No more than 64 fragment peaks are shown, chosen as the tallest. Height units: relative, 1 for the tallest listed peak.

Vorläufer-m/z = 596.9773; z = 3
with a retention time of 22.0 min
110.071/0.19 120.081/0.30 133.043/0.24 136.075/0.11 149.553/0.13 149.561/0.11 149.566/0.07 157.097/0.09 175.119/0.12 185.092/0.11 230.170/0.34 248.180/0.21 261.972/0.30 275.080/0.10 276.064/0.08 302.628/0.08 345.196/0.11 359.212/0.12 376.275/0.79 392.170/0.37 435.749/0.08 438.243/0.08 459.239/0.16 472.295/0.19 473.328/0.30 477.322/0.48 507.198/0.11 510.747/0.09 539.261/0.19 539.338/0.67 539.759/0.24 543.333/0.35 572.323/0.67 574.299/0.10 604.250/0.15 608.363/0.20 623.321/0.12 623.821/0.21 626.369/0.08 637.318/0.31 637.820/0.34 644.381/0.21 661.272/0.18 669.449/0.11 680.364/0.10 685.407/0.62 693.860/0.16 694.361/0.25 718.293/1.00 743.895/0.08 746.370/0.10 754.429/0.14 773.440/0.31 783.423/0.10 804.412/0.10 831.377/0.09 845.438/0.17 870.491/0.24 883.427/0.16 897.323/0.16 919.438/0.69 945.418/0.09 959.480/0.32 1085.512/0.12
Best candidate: (+229.16)-EIATC(+57.02)DPSFYK(+229.16) (confidence 99%)
PTMs: a TMT 6/10/11-plex tag on the N-terminus, carbamidomethylation on C5 and a TMT 6/10/11-plex tag on K11
Formula: C75[13C]8H127N15[15N]2O24S
Calculated monoisotopic mass: 1787.9170 Da
Matched intensity: 34%
Backbone bonds with an ion: 9 of 10
From protein: leucine--tRNA ligase (CTHT_0067600, G0SGU5)
Location: 164-174
Species: Chaetomium thermophilum
Residues whose order the peaks leave open: S8-F9
What each peak is: 120.081 -> F immonium | 133.043 -> C(cam) immonium | 136.075 -> Y immonium | 230.170 -> intact tag | 359.212 -> b(1) | 376.275 -> y(1) | 435.749 -> y(5)++ | 472.295 -> b(2) | 539.338 -> y(2) | 543.333 -> b(3) | 626.369 -> b(4)-H2O | 644.381 -> b(4) | 773.440 -> y(4) | 804.412 -> b(5) | 870.491 -> y(5) | 919.438 -> b(6) | 1085.512 -> b(8)-H2O

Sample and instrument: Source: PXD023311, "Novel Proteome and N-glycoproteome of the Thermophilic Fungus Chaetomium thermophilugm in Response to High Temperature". Sample organism: Thermochaetoides thermophila. The sample: strain: CGMCC 3.17990; material: mycelium; medium: CCM medium; time: 3 days growth; temperature: 30, 50 and 55 °C mixed in one TMT set; fraction: 16. Digestion was done with trypsin. Fragment spectra were generated by HCD and measured on Q Exactive Plus.